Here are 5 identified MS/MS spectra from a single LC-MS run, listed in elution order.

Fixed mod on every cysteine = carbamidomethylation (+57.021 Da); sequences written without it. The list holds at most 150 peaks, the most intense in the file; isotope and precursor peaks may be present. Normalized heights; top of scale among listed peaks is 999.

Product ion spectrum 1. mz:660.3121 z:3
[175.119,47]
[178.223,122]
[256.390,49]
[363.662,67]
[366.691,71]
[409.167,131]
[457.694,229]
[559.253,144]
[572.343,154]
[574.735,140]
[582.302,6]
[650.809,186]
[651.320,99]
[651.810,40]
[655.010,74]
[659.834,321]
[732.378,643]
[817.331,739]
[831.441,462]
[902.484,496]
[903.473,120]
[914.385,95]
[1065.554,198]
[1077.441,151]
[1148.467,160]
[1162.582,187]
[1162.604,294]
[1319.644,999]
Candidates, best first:
1. RPSSNCDPYAVCNAIVR 90%
Error: -0.2 ppm | Organism: Drosophila melanogaster
Peak annotations:
- 817.331: b7
- 732.378: y6
- 902.484: y8
- 831.441: y7
- 1162.604: y10
- 457.694: b8(2+)
- 1065.554: y9
- 1148.467: b10
- 572.343: y5
- 1077.441: b9
- 574.735: b10(2+)
- 409.167: b7(2+)
- 914.385: b8
- 366.691: y6(2+)
- 175.119: y1

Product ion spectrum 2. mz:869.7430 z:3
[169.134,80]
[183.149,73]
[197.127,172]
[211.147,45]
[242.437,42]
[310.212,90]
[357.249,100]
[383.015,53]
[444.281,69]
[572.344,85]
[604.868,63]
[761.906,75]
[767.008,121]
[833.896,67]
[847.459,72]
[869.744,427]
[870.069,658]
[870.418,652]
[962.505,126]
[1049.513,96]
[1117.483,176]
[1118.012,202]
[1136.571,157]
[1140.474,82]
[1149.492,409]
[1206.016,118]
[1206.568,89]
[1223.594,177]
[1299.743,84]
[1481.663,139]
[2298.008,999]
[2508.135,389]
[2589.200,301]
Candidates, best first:
1. VPLPM(ox)SYHGGAGGGSSSSDFQQSPLK 99%
Error: +0.0 ppm
Peak annotations:
- 2298.008: y23
- 869.744: p(3+)
- 1149.492: y23(2+)
- 2508.135: y25
- 1223.594: y11
- 1117.483: b23-NH3(2+)
- 197.127: b2
- 1136.571: y10
- 1481.663: y15
- 962.505: y8
- 357.249: y3
- 1049.513: y9
- 310.212: b3
- 1206.568: y11-NH3
- 572.344: y5
- 169.134: a2
- 847.459: y7
- 444.281: y4
- 833.896: y18(2+)

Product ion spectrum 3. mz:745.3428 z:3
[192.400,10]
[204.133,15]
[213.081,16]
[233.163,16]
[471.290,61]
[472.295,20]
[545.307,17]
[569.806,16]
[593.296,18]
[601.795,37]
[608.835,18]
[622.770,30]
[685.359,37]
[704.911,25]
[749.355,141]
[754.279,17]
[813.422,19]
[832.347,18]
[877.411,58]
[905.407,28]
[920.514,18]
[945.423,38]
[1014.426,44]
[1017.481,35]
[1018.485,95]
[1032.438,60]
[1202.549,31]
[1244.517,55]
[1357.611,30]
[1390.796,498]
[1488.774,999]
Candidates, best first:
1. IFCCHGGLSPDLQGM(ox)EQIR 90%
Error: -0.6 ppm | Organism: Drosophila melanogaster
Peak annotations:
- 749.355: y6
- 1032.438: b9
- 877.411: y7
- 1244.517: b11
- 1014.426: b9-H2O
- 945.423: b8
- 685.359: y6-CH4SO
- 601.795: y10(2+)
- 622.770: b11(2+)
- 1357.611: b12
- 813.422: y7-CH4SO
- 545.307: y4
- 233.163: a2

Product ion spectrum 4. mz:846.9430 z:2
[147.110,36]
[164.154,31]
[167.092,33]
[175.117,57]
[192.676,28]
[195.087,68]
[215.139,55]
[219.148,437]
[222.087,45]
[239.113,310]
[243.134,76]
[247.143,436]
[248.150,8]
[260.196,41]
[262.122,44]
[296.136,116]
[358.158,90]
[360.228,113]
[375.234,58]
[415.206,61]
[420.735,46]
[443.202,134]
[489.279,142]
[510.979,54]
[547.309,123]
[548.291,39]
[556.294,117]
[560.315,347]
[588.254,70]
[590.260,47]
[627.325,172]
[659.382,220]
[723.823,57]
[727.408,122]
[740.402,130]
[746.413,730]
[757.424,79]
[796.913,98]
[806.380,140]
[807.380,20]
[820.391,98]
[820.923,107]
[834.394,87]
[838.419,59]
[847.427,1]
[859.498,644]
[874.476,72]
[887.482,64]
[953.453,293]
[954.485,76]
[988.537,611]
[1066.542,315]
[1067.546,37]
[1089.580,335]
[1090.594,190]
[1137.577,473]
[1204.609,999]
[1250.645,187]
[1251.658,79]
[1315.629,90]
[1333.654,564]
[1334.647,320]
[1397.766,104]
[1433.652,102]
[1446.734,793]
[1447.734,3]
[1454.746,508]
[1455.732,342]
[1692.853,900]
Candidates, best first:
1. FVLEDTELSVANSLR 99%
Error: -0.9 ppm | Organism: Drosophila melanogaster
Peak annotations:
- 1204.609: b11
- 1446.734: y13
- 746.413: y7
- 859.498: y8
- 988.537: y9
- 1333.654: y12
- 219.148: a2
- 247.143: b2
- 560.315: y5
- 1089.580: y10
- 1334.647: y12+i
- 659.382: y6
- 360.228: b3
- 358.158: internal-LED
- 834.394: b7
- 243.134: internal-LE
- 838.419: p-NH3(2+)
- 375.234: y3
- 175.117: y1
- 215.139: internal-LE-CO
- 1447.734: y13+i
Probably co-isolated: THGFLALFSGDTGEIK, charge 2, m/z 846.93; its peaks: b2 239.113, y2 260.196, b3 296.136, b4 443.202, y5 547.309, b6 627.325, b8 887.482, y9 953.453, y10 1066.542, y11 1137.577, y14 1454.746

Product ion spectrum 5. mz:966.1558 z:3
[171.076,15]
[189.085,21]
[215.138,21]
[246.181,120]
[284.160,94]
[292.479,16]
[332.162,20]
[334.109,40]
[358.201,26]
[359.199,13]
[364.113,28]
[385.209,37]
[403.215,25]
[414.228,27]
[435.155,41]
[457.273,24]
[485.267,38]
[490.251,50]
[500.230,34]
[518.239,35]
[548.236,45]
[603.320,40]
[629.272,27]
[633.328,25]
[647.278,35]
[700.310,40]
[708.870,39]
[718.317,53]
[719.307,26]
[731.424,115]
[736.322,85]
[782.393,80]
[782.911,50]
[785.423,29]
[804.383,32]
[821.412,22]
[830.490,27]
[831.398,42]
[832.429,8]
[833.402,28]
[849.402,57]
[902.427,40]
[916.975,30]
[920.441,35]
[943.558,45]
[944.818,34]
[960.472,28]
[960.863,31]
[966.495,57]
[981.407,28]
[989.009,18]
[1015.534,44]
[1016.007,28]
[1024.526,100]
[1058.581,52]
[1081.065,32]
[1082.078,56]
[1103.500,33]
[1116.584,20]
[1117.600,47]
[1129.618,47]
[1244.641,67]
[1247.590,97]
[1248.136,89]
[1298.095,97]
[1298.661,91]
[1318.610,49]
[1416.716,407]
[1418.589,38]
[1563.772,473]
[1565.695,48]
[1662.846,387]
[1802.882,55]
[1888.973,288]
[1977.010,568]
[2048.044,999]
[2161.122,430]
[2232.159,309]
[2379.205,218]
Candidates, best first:
1. STLTDM(ox)AIASGGIVFGDDADLVKLEDVK 99%
Error: +1.1 ppm | Organism: Drosophila melanogaster
Peak annotations:
- 2048.044: y20
- 1977.010: y19
- 1563.772: y14
- 2161.122: y21
- 1416.716: y13
- 1662.846: y15
- 2232.159: y22
- 2379.205: y23
- 246.181: y2
- 731.424: y6
- 1024.526: y20(2+)
- 1247.590: y24(2+)
- 284.160: b3-H2O
- 736.322: b7
- 782.393: y14(2+)
- 1244.641: y11
- 849.402: b8
- 718.317: b7-H2O
- 1058.581: y9
- 490.251: y4
- 1129.618: y10
- 943.558: y8
- 1015.534: y20-H2O(2+)
- 831.398: b8-H2O
- 435.155: internal-TDM(ox)A
- 603.320: y5
- 902.427: b9-H2O
- 708.870: y13(2+)
- 385.209: b4-H2O
- 518.239: b5
- 647.278: b6-H2O
- 920.441: b9
- 944.818: p-CH4SO(3+)
- 500.230: b5-H2O
- 1103.500: b12-H2O
- 1081.065: y21(2+)
- 916.975: y17(2+)
- 1016.007: y20-NH3(2+)
- 960.472: p-NH3(3+)
- 364.113: internal-TDM(ox)
- 830.490: y7
- 403.215: b4
- 189.085: b2
- 215.138: internal-TL
- 332.162: internal-M(ox)AI
- 1116.584: y22(2+)
- 989.009: y19(2+)
- 171.076: b2-H2O

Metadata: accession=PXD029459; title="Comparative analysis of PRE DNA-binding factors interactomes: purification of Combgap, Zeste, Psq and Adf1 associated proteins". The origin of the sample is Drosophila melanogaster. Proteolysis was carried out with trypsin. The measurements were made on Orbitrap Fusion Lumos.